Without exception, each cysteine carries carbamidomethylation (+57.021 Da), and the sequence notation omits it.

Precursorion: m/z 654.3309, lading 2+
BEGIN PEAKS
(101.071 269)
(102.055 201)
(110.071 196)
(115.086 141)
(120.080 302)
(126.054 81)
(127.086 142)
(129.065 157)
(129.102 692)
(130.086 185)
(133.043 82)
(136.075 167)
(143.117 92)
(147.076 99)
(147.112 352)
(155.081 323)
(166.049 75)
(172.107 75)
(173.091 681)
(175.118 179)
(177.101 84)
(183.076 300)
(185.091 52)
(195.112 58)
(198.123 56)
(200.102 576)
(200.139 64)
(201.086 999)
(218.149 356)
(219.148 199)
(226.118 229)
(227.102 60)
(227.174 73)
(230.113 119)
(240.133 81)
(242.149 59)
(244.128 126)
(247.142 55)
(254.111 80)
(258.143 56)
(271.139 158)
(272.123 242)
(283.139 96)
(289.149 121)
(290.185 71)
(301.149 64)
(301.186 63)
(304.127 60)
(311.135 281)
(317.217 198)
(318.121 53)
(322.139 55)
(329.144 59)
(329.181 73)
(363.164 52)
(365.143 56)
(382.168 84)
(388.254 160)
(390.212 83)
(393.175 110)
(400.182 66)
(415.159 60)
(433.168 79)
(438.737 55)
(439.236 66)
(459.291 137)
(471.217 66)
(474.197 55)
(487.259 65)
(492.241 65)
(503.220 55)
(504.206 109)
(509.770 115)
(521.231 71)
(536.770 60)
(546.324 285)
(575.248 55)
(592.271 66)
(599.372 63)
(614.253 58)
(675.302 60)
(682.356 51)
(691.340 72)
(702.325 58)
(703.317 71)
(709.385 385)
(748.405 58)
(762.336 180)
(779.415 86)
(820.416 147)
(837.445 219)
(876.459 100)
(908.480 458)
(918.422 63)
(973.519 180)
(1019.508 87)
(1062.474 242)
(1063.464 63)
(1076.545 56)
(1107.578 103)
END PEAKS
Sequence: AEAQAQYSAAVAK
Posterior probability: 0.99
Mods: none; Elemental formula: C56H90N16O20; Theoretical neutral mass: 1306.6517 Da; From protein: Inter-alpha-trypsin inhibitor heavy chain H4 (ITIH4, Q14624); Organism: Homo sapiens; Observed mass: 1306.647 Da; Order not shown by the fragments: A1-E2
Peak identities: y(1) (147.11) | y(2) (218.15) | y(3) (317.22) | y(4) (388.25) | y(5) (459.29) | y(6) (546.32) | y(7) (709.39) | y(8) (837.45) | y(9) (908.48) | y(11) (1107.58) | b(2) (201.09) | b(3) (272.12) | b(4) (400.18) | b(5) (471.22) | b(7) (762.34) | y(1)-H2O (129.10) | y(1)-NH3 (130.09) | y(2)-H2O (200.14) | y(8)-NH3 (820.42) | y(10)-NH3 (1019.51) | y(10)-H2O++ (509.77) | b(2)-H2O (183.08) | b(3)-H2O (254.11) | b(4)-H2O (382.17) | a(2) (173.09) | a(3) (244.13) | int AQ-CO (172.11) | int AQ (200.10) | int SAA (230.11) | int AAV (242.15) | int AQA (271.14) | int YSA-H2O (304.13) | int EAQ-H2O (311.14) | int YSA (322.14) | int EAQ (329.14) | int SAAV (329.18) | int AQY (363.16) | int YSAA (393.18) | imm(Q) (101.07) | imm(E) (102.06) | imm(Y) (136.08)

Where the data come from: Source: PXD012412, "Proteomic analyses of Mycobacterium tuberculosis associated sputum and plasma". The study's record names Mycobacterium tuberculosis and Homo sapiens. Protease: trypsin. Instrument and fragmentation method: Q Exactive, HCD.